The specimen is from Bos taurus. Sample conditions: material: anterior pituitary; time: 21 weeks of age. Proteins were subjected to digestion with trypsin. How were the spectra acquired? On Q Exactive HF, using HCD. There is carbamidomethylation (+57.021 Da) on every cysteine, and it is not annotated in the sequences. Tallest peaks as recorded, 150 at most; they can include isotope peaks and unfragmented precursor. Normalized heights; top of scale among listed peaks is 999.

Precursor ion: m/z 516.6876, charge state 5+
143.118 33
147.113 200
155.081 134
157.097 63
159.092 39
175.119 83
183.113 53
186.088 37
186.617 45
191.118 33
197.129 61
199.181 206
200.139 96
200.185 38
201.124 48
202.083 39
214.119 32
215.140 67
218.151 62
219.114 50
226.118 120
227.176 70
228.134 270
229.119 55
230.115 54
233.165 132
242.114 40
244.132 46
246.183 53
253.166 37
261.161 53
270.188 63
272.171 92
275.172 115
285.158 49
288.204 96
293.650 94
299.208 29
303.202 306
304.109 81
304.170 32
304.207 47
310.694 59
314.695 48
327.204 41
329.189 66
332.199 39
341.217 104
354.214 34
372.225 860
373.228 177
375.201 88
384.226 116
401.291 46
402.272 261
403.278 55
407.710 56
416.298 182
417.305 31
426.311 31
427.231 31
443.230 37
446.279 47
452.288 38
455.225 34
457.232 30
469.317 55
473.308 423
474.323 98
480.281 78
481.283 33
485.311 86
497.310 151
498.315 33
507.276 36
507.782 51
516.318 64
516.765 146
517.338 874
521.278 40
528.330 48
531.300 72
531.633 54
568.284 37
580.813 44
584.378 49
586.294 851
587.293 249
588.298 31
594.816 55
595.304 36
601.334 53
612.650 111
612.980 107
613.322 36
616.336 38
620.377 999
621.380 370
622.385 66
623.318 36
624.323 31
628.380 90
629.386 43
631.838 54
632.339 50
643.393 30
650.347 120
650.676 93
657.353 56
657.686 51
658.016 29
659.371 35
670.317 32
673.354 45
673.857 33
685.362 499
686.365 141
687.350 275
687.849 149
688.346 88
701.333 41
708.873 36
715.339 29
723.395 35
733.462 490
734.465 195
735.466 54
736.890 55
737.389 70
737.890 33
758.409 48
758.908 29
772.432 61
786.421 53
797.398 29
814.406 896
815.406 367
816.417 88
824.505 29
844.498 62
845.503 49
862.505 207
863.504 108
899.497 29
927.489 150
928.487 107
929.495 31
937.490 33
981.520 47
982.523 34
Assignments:
147.113,y1+ +K
416.298,y3+ +IR
628.380,y5+ +PD
314.695,y5++
981.520,y8+ +SEH
616.336,y10++ +HL
708.873,y12++ +GQ
758.409,y13++ +V
657.353,y19+++
157.097,b2+ +GV
384.226,b4+ +IN
497.310,b5+ +I
200.139,y3-NH3++
480.281,b5-NH3+
899.497,b19-NH3++
469.317,a5+
417.305,y3+ isotope
481.283,b5-NH3+ isotope
498.315,b5+ isotope
629.386,y5+ isotope
657.686,y19+++ isotope
658.016,y19+++ 2nd isotope
758.908,y13++ isotope
982.523,y8+ isotope
Proposed peptides:
1. GVINIIPGSGGVVGQHLSEHPDIRK | probable, 90%
Mods: none | Molecular formula: C113H187N35O34 | Theoretical neutral mass: 2578.3980 Da | Precursor error: +1.4 ppm | Share of listed intensity explained: 10% | Cleavages seen: 11 of 24 | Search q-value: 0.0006 | Precursor neutral mass: 2578.402 Da
Probable co-eluting peptide: LRNSDVEIFAVGVK/3 at m/z 516.29, with y2+ 246.183, y3+ 303.202, y4+ 402.272, y5+ 473.308, b5+ 586.294, y6+ 620.377, b6+ 685.362, y7+ 733.462, b7+ 814.406, y8+ 862.505, b8+ 927.489